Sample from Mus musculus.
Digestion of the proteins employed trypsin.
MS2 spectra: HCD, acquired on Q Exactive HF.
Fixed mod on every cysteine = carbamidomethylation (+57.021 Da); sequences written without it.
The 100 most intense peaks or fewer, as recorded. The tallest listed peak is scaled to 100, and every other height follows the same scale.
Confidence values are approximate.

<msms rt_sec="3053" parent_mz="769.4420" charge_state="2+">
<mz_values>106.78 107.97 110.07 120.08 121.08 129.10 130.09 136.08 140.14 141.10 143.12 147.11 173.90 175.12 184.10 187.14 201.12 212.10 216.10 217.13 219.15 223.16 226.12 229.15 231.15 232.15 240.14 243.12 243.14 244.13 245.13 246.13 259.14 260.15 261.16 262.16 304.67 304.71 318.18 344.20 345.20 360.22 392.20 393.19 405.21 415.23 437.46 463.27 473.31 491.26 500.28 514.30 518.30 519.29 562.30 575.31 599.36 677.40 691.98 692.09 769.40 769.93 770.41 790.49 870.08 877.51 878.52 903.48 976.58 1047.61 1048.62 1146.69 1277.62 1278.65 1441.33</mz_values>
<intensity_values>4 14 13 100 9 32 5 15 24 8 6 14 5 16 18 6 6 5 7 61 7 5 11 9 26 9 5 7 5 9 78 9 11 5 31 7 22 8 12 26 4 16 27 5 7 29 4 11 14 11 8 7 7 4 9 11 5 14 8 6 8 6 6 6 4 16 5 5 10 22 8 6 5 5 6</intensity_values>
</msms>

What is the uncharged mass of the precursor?
1536.869 Da; that is (m/z − 1.00728) times 2.

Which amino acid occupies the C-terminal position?
Lysine (K).

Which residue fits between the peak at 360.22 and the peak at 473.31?
That is a gap of 113.09, so it matches leucine or isoleucine (L/I) (residue mass 113.08).

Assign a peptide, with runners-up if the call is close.
1. FPFVAVSIGFLVNK	0.99

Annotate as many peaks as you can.
- 120.08: Imm-F
- 245.13: b2
- 217.13: a2
- 129.10: y1-H2O
- 261.16: y2
- 415.23: int. PFVA
- 392.20: b3
- 344.20: int. PFV
- 1047.61: y10
- 360.22: y3
- 877.51: y8
- 677.40: y6
- 147.11: y1
- 473.31: y4
- 318.18: int. FVA
- 491.26: b4
- 463.27: a4
- 976.58: y9
- 562.30: b5
- 246.13: b2 M+1
- 244.13: y2-NH3
- 121.08: Imm-F M+1
- 1048.62: y10 M+1
- 405.21: int. SIGF
- 262.16: y2 M+1
- 514.30: int. PFVAV
- 201.12: int. SI
- 790.49: y7
- 1146.69: y11
- 243.14: y2-H2O
- 130.09: y1-NH3
- 345.20: int. PFV M+1

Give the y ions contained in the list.
y1, y2, y3, y4, y6, y7, y8, y9, y10 and y11.

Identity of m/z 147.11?
m/z 147.11 is assigned as y1, that is, the last residue (K), charge 1+.

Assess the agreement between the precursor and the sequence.
The computed m/z is 769.4425; the error is therefore -0.6 ppm.

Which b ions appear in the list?
b2, b3, b4 and b5.